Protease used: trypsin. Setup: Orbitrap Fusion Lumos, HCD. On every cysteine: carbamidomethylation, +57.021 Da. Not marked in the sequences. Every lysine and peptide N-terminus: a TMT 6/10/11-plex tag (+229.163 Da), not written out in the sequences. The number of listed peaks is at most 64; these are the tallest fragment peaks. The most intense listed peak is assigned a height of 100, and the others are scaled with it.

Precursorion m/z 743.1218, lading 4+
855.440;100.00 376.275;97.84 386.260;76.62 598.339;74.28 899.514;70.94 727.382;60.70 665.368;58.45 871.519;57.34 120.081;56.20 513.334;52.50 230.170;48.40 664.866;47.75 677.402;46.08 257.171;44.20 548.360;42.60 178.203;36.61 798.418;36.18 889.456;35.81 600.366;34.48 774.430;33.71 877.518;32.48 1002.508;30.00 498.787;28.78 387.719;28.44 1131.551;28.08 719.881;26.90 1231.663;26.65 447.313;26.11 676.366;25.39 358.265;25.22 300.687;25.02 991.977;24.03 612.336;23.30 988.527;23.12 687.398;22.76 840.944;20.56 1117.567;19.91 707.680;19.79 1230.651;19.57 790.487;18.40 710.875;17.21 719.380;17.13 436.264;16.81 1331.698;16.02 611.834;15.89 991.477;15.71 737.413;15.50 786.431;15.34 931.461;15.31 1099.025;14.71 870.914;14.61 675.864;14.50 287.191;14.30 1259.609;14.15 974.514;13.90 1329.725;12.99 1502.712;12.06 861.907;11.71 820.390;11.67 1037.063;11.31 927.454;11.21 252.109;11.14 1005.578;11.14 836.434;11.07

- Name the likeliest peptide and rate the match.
  GVPDEAGFEQQNHTLEVDSSSHK
How sure: confident
Close rivals: none found

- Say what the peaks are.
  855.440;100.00[b7] 376.275;97.84[y1] 386.260;76.62[b2] 598.339;74.28[b4] 899.514;70.94[?] 727.382;60.70[b5] 665.368;58.45[?] 871.519;57.34[?] 120.081;56.20[Imm-F] 513.334;52.50[y2] 230.170;48.40[intact tag] 664.866;47.75[?] 677.402;46.08[?] 257.171;44.20[y2^2+] 548.360;42.60[?] 178.203;36.61[?] 798.418;36.18[b6] 889.456;35.81[y6] 600.366;34.48[y3] 774.430;33.71[y5] 877.518;32.48[?] 1002.508;30.00[b8] 498.787;28.78[?] 387.719;28.44[y5^2+] 1131.551;28.08[b9] 719.881;26.90[?] 1231.663;26.65[y9 isotope] 447.313;26.11[?] 676.366;25.39[?] 358.265;25.22[a2] 300.687;25.02[y3^2+] 991.977;24.03[b16^2+ isotope] 612.336;23.30[?] 988.527;23.12[y7] 687.398;22.76[y4] 840.944;20.56[?] 1117.567;19.91[y8] 707.680;19.79[?] 1230.651;19.57[y9] 790.487;18.40[?] 710.875;17.21[?] 719.380;17.13[?] 436.264;16.81[?] 1331.698;16.02[y10] 611.834;15.89[?] 991.477;15.71[b16^2+] 737.413;15.50[?] 786.431;15.34[?] 931.461;15.31[?] 1099.025;14.71[?] 870.914;14.61[?] 675.864;14.50[?] 287.191;14.30[b1] 1259.609;14.15[b10] 974.514;13.90[a8] 1329.725;12.99[?] 1502.712;12.06[?] 861.907;11.71[b14-NH3^2+] 820.390;11.67[?] 1037.063;11.31[?] 927.454;11.21[?] 252.109;11.14[internal NH] 1005.578;11.14[?] 836.434;11.07[?]
Looks chimeric with: DREVGIPPEQSLETAK, 3+, precursor 743.08. Ions: y2 447.313, y3 548.360, y4 677.402, b5 786.431, y5 790.487, y6 877.518, b6 899.514, y7 1005.578